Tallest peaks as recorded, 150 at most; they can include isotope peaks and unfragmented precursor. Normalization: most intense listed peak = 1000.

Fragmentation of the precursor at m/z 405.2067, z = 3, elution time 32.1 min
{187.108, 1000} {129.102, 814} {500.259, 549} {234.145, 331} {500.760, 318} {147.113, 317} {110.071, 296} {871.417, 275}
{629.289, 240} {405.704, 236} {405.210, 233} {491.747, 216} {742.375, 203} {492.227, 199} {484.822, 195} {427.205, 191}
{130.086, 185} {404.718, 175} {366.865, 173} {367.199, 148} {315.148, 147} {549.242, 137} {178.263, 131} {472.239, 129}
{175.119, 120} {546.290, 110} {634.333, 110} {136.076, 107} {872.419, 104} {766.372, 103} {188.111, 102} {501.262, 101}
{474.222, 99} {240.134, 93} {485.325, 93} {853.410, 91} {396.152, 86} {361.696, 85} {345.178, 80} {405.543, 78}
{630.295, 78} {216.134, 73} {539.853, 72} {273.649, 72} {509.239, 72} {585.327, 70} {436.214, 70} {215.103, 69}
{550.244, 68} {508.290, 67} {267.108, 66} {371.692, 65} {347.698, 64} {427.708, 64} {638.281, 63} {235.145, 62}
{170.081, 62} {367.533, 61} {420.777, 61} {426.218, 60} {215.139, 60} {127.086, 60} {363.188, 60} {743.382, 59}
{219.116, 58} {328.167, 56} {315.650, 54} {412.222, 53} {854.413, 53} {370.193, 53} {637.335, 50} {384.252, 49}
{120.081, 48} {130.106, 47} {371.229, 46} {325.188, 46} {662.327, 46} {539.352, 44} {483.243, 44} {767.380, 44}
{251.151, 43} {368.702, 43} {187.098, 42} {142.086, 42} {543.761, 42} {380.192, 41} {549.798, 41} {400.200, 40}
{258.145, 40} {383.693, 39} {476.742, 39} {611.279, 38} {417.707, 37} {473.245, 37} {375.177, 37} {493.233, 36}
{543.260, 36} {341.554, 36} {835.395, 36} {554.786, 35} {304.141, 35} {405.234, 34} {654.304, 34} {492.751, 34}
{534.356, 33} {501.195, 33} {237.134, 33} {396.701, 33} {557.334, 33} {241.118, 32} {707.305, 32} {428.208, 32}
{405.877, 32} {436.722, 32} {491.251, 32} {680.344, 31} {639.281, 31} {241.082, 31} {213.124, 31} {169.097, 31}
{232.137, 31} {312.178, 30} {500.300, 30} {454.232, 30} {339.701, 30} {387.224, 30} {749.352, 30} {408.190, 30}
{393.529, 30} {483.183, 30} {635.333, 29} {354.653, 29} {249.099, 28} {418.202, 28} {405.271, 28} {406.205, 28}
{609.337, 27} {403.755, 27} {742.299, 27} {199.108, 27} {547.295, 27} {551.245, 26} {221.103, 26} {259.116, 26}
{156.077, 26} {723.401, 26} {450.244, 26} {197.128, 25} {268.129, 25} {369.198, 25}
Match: DVKEIHEESK (very strong, 99%)
Modifications: none; Calculated mass: 1212.5986 Da; Error: -0.3 ppm; From protein: Long-chain-fatty-acid--CoA ligase 1 (FAA1, P30624); Position in protein: 63-72
Ion assignments: 110.071: H immonium; 129.102: y_1-H2O; 130.086: y_1-NH3; 130.106: y_1-H2O isotope; 147.113: y_1; 187.108: a_2; 188.111: a_2 isotope; 215.103: b_2; 216.134: y_2-H2O; 234.145: y_2; 240.134: internal KE-H2O; 249.099: internal HE-H2O; 251.151: internal IH; 258.145: internal KE; 267.108: internal HE; 315.148: y_5++; 315.650: y_5++ isotope; 325.188: b_3-H2O; 345.178: y_3-H2O; 361.696: b_6++; 363.188: y_3; 366.865: y_9+++; 367.199: y_9+++ isotope; 367.533: y_9+++ 2nd isotope; 371.229: internal KEI; 371.692: y_6++; 380.192: internal EIH; 396.152: internal HEE; 405.210: p+++; 405.543: p+++ isotope; 405.877: p+++ 2nd isotope; 417.707: b_7-NH3++; 426.218: b_7++; 427.205: y_7-H2O++; 427.708: y_7-H2O++ isotope; 428.208: y_7-H2O++ 2nd isotope; 436.214: y_7++; 454.232: b_4-H2O; 472.239: b_4; 473.245: b_4 isotope; 474.222: y_4-H2O; 483.183: internal HEES; 491.251: y_8-H2O++; 491.747: y_8-NH3++; 492.227: y_4; 493.233: y_4 isotope; 500.259: y_8++; 500.760: y_8++ isotope; 501.262: y_8++ 2nd isotope; 508.290: internal KEIH; 509.239: internal EIHE; 549.798: y_9++; 585.327: b_5; 611.279: y_5-H2O; 629.289: y_5; 630.295: y_5 isotope; 742.375: y_6; 743.382: y_6 isotope; 853.410: y_7-H2O; 854.413: y_7-H2O isotope; 871.417: y_7; 872.419: y_7 isotope

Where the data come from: The biological source of the sample is Saccharomyces cerevisiae. Experimental condition: material: recombinant full-length Sgo1 with condensin holo-complex; treatment: BS3 crosslinking; extract: gel band, GluC then trypsin digest. Proteins were proteolysed with trypsin. The measurements were made on Orbitrap Fusion Lumos.